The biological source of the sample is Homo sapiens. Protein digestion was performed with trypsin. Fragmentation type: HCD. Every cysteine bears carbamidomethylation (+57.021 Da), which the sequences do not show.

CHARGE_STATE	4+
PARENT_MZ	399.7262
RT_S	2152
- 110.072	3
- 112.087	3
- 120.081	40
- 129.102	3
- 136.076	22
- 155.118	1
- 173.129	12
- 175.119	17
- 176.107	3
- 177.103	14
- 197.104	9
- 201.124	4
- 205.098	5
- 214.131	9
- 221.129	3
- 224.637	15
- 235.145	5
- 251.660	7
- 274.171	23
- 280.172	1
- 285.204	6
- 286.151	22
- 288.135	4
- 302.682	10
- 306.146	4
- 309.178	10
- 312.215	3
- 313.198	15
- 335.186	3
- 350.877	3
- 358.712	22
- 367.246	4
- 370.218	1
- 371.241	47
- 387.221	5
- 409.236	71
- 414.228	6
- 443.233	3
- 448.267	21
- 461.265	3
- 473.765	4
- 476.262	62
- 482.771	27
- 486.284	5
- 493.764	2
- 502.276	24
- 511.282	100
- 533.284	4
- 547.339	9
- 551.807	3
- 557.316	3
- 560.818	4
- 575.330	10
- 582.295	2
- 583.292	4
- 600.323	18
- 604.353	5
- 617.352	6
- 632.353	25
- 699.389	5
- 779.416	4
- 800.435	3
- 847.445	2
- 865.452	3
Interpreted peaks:
511.282 → y9²⁺
409.236 → y7²⁺
476.262 → b4
120.081 → Imm-F
482.771 → y8²⁺
632.353 → b6
502.276 → y9-H2O²⁺
358.712 → y6²⁺
136.076 → Imm-Y
448.267 → a4
600.323 → y5-NH3
175.119 → y1
313.198 → b3
177.103 → internal GF-CO
173.129 → internal TV-CO
575.330 → b5
309.178 → y5²⁺
547.339 → a5
197.104 → b2-NH3
214.131 → b2
285.204 → a3
617.352 → y5
205.098 → internal GF
699.389 → y6-NH3
486.284 → y4-NH3
473.765 → y8-H2O²⁺
201.124 → internal TV
306.146 → internal GFT
779.416 → b7
288.135 → internal GFT-H2O
560.818 → y10²⁺
800.435 → y7-NH3
112.087 → Imm-R-NH3
551.807 → y10-H2O²⁺
557.316 → b5-H2O
Interpretation: GRVYVGFTVNTARR (prob. 0.99)
PTMs: none; Calculated mass: 1594.8692 Da; Error: +4.1 ppm; Share of listed intensity explained: 75%; From protein: Structure-specific endonuclease subunit SLX1 (SLX1A, Q9BQ83); Position in protein: 28-41; Species: Homo sapiens; Order not fixed by the main ion series: G1-R2, N10-R13